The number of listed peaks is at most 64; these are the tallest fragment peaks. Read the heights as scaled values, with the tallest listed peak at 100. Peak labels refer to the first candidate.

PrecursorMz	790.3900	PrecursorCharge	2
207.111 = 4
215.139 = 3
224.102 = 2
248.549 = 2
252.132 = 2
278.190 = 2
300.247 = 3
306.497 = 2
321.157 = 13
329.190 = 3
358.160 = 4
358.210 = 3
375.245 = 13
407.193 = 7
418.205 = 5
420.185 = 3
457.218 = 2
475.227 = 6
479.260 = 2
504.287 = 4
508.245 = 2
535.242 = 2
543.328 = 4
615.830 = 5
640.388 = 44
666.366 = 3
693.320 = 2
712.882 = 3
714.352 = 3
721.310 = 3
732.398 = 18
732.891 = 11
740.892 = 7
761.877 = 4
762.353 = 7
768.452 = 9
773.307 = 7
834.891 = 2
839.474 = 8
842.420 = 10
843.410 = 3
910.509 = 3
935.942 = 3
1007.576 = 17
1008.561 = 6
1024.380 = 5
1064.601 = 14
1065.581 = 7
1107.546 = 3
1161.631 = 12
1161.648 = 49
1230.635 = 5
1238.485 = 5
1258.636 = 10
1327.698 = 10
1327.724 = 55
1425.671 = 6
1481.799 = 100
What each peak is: 278.190 y2; 375.245 y3; 543.328 y5; 640.388 y6; 768.452 y7; 839.474 y8; 910.509 y9; 1007.576 y10; 504.287 y10^2; 1064.601 y11; 1161.648 y12; 1425.671 y14; 761.877 y15^2; 252.132 b3; 615.830 y13-H3PO4^2; 1327.724 y14-H3PO4; 712.882 y15-H3PO4^2; 321.157 b4-H3PO4; 418.205 b5-H3PO4; 475.227 b6-H3PO4; 714.352 b9-H3PO4; 842.420 b10-H3PO4; 1107.546 b13-H3PO4
Proposed sequence: GPPS[+79.9663]PGPAAQPPAPPR[+6.0201] 99%
Matched intensity: 51%
Backbone bonds with an ion: 13 of 15
Neutral mass: 1578.765 Da

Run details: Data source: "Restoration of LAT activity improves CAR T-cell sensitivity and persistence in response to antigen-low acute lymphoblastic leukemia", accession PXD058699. Derived from Homo sapiens. Protein cleavage by trypsin. The instrument used was Q Exactive HF-X. Note that fragments of known charge are reported as if singly charged.